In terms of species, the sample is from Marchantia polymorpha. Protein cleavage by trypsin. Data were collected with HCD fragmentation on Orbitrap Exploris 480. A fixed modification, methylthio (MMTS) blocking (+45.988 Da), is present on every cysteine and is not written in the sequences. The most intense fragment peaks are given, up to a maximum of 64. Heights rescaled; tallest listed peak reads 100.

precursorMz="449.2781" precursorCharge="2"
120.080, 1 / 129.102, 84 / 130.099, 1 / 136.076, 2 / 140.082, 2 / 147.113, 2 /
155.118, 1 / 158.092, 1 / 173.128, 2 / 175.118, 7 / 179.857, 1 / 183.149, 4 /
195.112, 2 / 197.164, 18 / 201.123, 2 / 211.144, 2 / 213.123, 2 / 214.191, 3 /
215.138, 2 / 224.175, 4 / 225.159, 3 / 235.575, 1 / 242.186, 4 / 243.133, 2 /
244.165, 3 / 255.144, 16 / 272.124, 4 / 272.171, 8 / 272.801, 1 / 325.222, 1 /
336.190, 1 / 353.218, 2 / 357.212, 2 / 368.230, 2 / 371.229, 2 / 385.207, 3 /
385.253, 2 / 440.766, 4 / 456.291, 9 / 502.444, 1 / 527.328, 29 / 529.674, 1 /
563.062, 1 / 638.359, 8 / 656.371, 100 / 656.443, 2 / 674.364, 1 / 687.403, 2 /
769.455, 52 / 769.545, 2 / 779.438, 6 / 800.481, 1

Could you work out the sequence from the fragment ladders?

In neutral form, the 2+ precursor at m/z 449.2781 has a mass of 896.542 Da.

y ions in order from the C-terminus, measured from water plus a proton (19.018):
y1 175.118: +156.100 = R
y2 272.171: +97.053 = P
y3 385.253: +113.082 = L/I
y4 456.291: +71.038 = A
y5 527.328: +71.037 = A
y6 656.371: +129.043 = E
y7 769.455: +113.084 = L/I
Delta mass, final y ion to intact peptide (MH+): 128.09 = K

b ladder from the N-terminus, baseline proton = 1.007:
b2 242.186: +241.179 = possibly K + L/I
b3 371.229: +129.043 = E

It matches KIEAALPR, which is 896.544 Da by calculation. These steps cannot tell L from I.

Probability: 99%
Assignments: y1 = 175.118; y2 = 272.171; y3 = 385.253; y4 = 456.291; y5 = 527.328; y6 = 656.371; y7 = 769.455; b2 = 242.186; b3 = 371.229; y1-NH3 = 158.092; y2-NH3 = 255.144; y3-NH3 = 368.230; y6-H2O = 638.359; b2-H2O = 224.175; b2-NH3 = 225.159; b3-H2O = 353.218; b4-NH3²⁺ = 213.123; a2 = 214.191; prec-NH3²⁺ = 440.766; LP-CO internal = 183.149; LP internal = 211.144; IE-CO internal = 215.138; IE internal = 243.133; EAA internal = 272.124; IEAA internal = 385.207